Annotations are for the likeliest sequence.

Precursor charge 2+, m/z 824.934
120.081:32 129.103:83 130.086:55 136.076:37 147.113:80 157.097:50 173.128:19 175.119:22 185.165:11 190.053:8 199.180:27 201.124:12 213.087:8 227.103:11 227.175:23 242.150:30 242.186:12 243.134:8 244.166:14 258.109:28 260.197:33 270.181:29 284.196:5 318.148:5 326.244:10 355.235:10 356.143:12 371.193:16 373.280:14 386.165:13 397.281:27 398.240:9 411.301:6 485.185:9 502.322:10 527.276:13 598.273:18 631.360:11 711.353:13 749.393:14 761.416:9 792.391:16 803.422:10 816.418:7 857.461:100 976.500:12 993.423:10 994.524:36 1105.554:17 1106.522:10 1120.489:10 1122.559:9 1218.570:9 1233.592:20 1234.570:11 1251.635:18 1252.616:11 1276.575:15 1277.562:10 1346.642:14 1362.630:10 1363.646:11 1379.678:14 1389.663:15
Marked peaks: a1 = 129.103; y1-NH3 = 130.086; y1 = 147.113; b1 = 157.097; LI-CO internal = 199.180; PE internal = 227.103; LI internal = 227.175; IQ internal = 242.150; a2 = 242.186; EL internal = 243.134; QE internal = 258.109; y2 = 260.197; b2 = 270.181; PEE internal = 356.143; IQE internal = 371.193; y3 = 373.280; QEQ internal = 386.165; b3 = 398.240; PEEE internal = 485.185; y4 = 502.322; b4 = 527.276; PEEEL internal = 598.273; y5 = 631.360; PEEELI internal = 711.353; b6 = 792.391; parent-NH3++ = 816.418; y7 = 857.461; y8-H2O = 976.500; y8 = 994.524; y9-NH3 = 1105.554; y10 = 1251.635; b10 = 1276.575; y11 = 1379.678; b11 = 1389.663
Putative peptide: (+43.01)-LIQEQHPEEELIK (prob. 0.99)
Molecular formula: C72H117N19O25; Stretches of unproven order: P7-E8

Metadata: The sample under study is from Homo sapiens. Sample conditions: material: cell line; strain: JHOS4. The digest was prepared with trypsin. Fragmentation type: HCD.